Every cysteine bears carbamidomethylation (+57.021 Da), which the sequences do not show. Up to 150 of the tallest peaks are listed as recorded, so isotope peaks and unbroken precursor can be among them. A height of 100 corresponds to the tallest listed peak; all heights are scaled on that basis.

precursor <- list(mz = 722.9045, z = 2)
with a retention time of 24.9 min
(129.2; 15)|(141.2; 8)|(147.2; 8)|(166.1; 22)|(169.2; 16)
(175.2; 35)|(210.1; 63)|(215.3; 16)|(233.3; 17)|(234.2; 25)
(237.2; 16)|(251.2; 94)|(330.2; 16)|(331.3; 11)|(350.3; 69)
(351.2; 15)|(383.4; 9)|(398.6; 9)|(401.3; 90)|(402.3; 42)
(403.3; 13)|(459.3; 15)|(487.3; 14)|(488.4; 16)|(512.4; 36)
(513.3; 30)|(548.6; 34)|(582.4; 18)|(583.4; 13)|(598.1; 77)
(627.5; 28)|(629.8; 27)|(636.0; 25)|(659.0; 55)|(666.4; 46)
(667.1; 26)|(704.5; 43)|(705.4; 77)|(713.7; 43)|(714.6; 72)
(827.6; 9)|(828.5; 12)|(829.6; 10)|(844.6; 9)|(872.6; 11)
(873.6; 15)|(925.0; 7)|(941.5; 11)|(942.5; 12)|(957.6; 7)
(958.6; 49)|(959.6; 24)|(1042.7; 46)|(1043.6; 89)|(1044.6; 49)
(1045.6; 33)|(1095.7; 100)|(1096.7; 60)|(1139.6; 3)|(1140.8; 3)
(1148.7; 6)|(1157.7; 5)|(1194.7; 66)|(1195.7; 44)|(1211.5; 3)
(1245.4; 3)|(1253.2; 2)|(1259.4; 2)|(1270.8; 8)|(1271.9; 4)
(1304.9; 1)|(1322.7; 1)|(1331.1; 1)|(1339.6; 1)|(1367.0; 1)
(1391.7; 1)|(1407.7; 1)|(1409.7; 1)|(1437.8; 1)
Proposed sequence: IHVHNEQVSLIR (confidence 99%)
Modified residues: none; Explained intensity: 51%; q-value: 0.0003; Measured neutral mass: 1443.794 Da; Order not fixed by the main ion series: E6-V8
Fragment assignments:
y1 175.2
y3 401.3
y4 488.4
y7 844.6
y8 958.6
y9 1095.7
y9^2+ 548.6
y10 1194.7
y10^2+ 598.1
y11^2+ 666.4
b2 251.2
b3 350.3
b4 487.3
b8 957.6
b10 1157.7
b11 1270.8
b11^2+ 636.0
y3-H2O 383.4
y7-NH3 827.6
y8-NH3 941.5
b2-H2O 233.3
b2-NH3 234.2
b10-H2O 1139.6
b10-NH3 1140.8
a4 459.3
precursor-H2O^2+ 713.7
b3 isotope 351.2
y8 isotope 959.6
y9 isotope 1096.7
y10 isotope 1195.7
b11 isotope 1271.9

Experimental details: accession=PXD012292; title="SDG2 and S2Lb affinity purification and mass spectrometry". The sample analysed here came from Arabidopsis thaliana. Conditions of this sample: material: seedlings; time: 10 days old. The proteins were cleaved with trypsin. The data come from Orbitrap Fusion. Fragment masses are of low resolution, good to about 0.5 m/z.